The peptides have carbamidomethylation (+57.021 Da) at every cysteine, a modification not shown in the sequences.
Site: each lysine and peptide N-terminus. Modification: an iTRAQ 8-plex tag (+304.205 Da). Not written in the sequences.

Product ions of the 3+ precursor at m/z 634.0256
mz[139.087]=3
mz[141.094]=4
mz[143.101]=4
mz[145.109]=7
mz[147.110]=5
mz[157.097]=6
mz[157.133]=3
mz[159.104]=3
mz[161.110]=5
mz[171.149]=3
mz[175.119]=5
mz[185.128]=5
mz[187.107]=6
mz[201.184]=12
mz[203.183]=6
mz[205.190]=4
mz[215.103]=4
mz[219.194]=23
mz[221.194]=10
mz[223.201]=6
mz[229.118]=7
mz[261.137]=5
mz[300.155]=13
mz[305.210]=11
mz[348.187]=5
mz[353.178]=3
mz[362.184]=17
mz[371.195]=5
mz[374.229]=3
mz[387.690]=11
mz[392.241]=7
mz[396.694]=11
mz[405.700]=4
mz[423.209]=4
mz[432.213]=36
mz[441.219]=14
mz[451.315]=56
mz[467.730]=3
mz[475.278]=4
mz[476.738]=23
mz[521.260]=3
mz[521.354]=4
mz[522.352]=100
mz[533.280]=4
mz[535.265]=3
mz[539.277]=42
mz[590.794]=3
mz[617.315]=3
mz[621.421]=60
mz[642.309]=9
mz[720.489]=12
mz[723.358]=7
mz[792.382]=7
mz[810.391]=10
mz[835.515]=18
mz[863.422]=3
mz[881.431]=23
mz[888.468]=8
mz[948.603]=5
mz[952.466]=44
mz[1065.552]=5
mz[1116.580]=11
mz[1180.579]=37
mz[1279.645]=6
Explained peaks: 451.315 -> y1; 522.352 -> y2; 621.421 -> y3; 720.489 -> y4; 835.515 -> y5; 948.603 -> y6; 392.241 -> b1; 539.277 -> b2; 723.358 -> b4; 810.391 -> b5; 881.431 -> b6; 952.466 -> b7; 1065.552 -> b8; 1180.579 -> b9; 1279.645 -> b10; 475.278 -> b2-CH4SO; 792.382 -> b5-H2O; 863.422 -> b6-H2O; 888.468 -> b7-CH4SO; 1116.580 -> b9-CH4SO; 157.133 -> int. AL-CO; 185.128 -> int. AL; 187.107 -> int. DV-CO; 215.103 -> int. DV; 229.118 -> int. LD; 300.155 -> int. ALD; 305.210 -> intact tag
Likeliest peptide: SM(+15.99)PSSAALDVVAK (confident, 99%)
Calculated monoisotopic mass: 1899.0597 Da; Share of listed intensity explained: 65%; Protein: Alpha-D-phosphohexomutase alpha/beta/alpha domain-containing protein (PTTT1_LOCUS28032, A0A8J9X4X3); Location: 102-114; Species: Phaeodactylum tricornutum; Order not shown by the fragments: P3-S4

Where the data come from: Derived from Phaeodactylum tricornutum. Experimental condition: material: cells. Protein digestion was performed with trypsin. Spectra from LTQ Orbitrap Velos.